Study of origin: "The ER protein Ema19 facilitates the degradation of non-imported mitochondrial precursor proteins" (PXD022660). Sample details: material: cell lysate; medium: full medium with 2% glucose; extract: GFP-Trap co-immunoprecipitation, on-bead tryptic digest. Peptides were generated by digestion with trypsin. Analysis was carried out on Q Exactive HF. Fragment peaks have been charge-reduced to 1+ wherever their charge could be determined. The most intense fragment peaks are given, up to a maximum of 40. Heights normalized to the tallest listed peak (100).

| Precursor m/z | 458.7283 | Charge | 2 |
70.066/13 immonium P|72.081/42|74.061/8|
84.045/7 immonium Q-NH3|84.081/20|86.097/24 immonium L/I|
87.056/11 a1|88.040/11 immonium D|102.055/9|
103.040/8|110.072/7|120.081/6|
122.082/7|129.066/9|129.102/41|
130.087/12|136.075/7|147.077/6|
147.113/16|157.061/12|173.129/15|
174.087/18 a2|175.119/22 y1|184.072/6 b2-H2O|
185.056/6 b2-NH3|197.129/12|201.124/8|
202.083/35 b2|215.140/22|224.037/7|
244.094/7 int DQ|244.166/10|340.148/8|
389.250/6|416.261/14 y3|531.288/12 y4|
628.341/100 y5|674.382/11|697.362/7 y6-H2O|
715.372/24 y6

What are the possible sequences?
NSSPDQIR
Probability correct: 0.99

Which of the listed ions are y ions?
y1, y3, y4, y5 and y6.

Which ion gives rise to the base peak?
m/z 628.341 is identified as y5, representing the last 5 residues (PDQIR), charge 1+.

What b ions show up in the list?
b2.